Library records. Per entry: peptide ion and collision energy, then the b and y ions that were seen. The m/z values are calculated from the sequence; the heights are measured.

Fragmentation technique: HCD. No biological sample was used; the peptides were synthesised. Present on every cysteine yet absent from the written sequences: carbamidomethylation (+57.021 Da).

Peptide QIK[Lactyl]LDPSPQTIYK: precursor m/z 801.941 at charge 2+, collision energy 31
147.11 24 y1
242.15 22 b2
310.18 24 y2
418.73 1 y7^2+
423.26 4 y3
442.27 23 b3
467.26 9 y8^2+
524.31 8 y4
540.29 3 b9^2+
555.35 4 b4
581.31 1 y10^2+
652.37 27 y5
670.38 1 b5
681.37 5 y11^2+
749.42 33 y6
767.43 1 b6
836.45 22 y7
854.46 1 b7
933.50 100 y8
1048.53 29 y9
1161.61 26 y10
1180.62 2 b10
1361.73 17 y11
1474.82 2 y12

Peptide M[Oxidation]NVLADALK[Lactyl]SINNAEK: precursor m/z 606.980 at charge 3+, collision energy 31
147.11 15 y1
262.09 21 b2
276.16 8 y2
347.19 5 y3
361.15 36 b3
388.20 3 y7^2+
461.24 7 y4
474.24 7 b4
488.26 23 y8^2+
545.28 13 b5
575.28 22 y5
660.30 16 b6
688.36 30 y6
731.34 12 b7
775.39 100 y7
844.42 21 b8
975.51 30 y8

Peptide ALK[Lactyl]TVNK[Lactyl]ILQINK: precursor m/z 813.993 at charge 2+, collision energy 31
147.11 87 y1
185.13 69 b2
261.16 97 y2
374.24 41 y3
385.24 100 b3
450.26 23 b7^2+
464.79 7 y7^2+
486.29 18 b4
502.30 67 y4
571.35 10 y9^2+
615.38 54 y5
721.93 22 y11^2+
728.47 30 y6
778.47 2 y12^2+
899.52 10 b7
928.58 51 y7
1012.60 6 b8
1042.63 58 y8
1125.69 5 b9
1141.69 64 y9
1242.74 72 y10
1253.75 6 b10
1366.83 3 b11
1442.86 9 y11
1480.87 3 b12

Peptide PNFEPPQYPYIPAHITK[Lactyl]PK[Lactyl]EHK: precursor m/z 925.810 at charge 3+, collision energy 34
147.11 10 y1
212.10 100 b2
284.17 19 y2
359.17 57 b3
413.21 4 y3
488.21 38 b4
585.27 9 b5
631.35 10 y9^2+
710.38 69 y5
715.39 16 y11^2+
771.94 5 y12^2+
810.38 6 b7
882.94 6 b15^2+
901.99 10 y14^2+
910.50 12 y6
973.44 13 b8
983.53 13 y15^2+
1011.55 35 y7
1096.08 13 y17^2+
1124.63 15 y8
1144.61 44 y18^2+
1233.56 6 b10
1246.63 4 b20^2+
1261.69 10 y9
1429.78 61 y11
1542.86 4 y12
1802.98 16 y14